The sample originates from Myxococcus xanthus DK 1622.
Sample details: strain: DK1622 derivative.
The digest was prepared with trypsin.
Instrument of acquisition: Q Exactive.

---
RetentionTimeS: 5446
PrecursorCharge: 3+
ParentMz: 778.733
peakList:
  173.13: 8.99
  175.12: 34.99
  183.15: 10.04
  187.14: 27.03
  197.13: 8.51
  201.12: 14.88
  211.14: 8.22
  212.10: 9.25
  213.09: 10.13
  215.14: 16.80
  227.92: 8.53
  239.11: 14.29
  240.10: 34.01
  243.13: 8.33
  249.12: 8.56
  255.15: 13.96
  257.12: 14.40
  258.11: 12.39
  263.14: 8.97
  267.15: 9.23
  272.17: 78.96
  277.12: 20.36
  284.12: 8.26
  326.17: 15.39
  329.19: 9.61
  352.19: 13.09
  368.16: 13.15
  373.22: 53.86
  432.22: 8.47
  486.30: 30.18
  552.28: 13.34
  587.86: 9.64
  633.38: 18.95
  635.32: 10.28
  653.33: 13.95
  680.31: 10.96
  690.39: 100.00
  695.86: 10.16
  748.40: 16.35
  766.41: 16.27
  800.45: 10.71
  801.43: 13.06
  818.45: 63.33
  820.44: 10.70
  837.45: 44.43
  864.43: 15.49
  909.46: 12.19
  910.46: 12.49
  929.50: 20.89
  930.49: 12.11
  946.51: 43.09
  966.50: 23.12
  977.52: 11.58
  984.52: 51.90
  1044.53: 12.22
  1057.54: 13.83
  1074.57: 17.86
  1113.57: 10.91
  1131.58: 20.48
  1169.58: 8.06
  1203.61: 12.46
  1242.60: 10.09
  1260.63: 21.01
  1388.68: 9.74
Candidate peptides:
- ETALHTLAFFEQQQGFLTPR	0.99
Modified residues: none
Elemental formula: C107H160N28O31
Calculated monoisotopic mass: 2333.1804 Da
Backbone bonds with an ion: 15 of 19
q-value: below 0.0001
Protein match: Carboxypeptidase regulatory-like domain-containing protein (MXAN_4396, Q1D454)
Protein positions: 105-124
Observed mass: 2333.177 Da
Order taken from the database: E1-H5
Matched peaks:
- y1, 175.12
- int. TL-28, 187.14
- int. TL-18, 197.13
- b2-18, 213.09
- int. TL, 215.14
- int. HT, 239.11
- int. EQ-18, 240.10
- int. FE-28, 249.12
- y2-17, 255.15
- int. QQ, 257.12
- int. EQ, 258.11
- y2, 272.17
- int. FE, 277.12
- b3-18, 284.12
- y3, 373.22
- y4, 486.30
- b5, 552.28
- y5, 633.38
- b6-18, 635.32
- b6, 653.33
- y6, 690.39
- b7-18, 748.40
- b7, 766.41
- y7, 818.45
- b8, 837.45
- y8, 946.51
- b9-18, 966.50
- b9, 984.52
- y9-17, 1057.54
- y9, 1074.57
- b10-18, 1113.57
- b10, 1131.58
- y10, 1203.61
- b11, 1260.63
- b12, 1388.68